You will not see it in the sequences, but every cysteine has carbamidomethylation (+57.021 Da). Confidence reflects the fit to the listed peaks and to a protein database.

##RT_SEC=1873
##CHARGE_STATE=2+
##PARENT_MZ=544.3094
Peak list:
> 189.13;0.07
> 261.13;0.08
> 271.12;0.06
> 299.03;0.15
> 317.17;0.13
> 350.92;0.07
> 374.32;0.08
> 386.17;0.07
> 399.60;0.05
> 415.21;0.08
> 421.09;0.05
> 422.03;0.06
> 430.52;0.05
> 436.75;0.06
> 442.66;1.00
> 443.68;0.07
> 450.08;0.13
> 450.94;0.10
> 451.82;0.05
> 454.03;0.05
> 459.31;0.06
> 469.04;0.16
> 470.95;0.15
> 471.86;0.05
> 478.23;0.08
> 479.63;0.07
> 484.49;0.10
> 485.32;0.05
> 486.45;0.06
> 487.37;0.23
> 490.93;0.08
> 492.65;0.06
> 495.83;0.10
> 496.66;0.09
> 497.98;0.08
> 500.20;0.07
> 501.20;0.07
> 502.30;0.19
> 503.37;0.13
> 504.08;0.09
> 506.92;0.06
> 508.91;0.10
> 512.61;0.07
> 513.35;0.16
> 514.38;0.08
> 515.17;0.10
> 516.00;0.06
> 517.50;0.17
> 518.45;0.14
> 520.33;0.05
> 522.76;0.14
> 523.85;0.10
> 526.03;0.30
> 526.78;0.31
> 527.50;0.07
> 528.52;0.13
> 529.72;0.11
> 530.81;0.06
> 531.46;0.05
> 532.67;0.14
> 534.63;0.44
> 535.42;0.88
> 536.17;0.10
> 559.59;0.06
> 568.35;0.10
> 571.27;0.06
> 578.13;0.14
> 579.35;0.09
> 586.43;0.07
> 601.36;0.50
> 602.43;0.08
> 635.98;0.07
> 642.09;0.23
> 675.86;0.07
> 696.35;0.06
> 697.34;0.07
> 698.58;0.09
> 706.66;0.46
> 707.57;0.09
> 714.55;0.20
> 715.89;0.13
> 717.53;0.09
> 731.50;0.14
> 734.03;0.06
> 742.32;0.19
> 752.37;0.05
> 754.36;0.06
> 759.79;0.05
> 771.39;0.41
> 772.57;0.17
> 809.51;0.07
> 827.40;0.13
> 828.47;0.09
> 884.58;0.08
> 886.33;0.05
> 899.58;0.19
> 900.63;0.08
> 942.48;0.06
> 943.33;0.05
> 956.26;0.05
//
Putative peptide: TSGAGLVQINK
Match confidence: 0.99
Other possibilities: n/a
Modified residues: none | Formula: C46H82N14O16 | Theoretical neutral mass: 1086.6033 Da | Share of listed intensity explained: 29% | Backbone bonds with an ion: 5 of 10 | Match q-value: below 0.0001 | Neutral mass: 1086.604 Da
Peak labels: b2 189.13; y2 261.13; b4-H2O 299.03; b4 317.17; b6 487.37; y4 502.30; precursor-H2O++ 535.42; b7-H2O 568.35; b7 586.43; y5 601.36; y5 isotope 602.43; y6 or b8 714.55; y7 771.39; y7 isotope 772.57; b9-H2O 809.51; b9 827.40; b9 isotope 828.47; y9 899.58; y9 isotope 900.63

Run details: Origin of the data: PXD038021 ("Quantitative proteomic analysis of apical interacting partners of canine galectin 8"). The material is from Canis lupus familiaris. Experimental condition: treatment: GST-galectin 8 pull-down; extract: apical biotinylation and two-step affinity purification. Protease: trypsin. Acquisition details: instrument LTQ Orbitrap Elite, fragmentation CID. Fragment masses are of low resolution, good to about 0.5 m/z.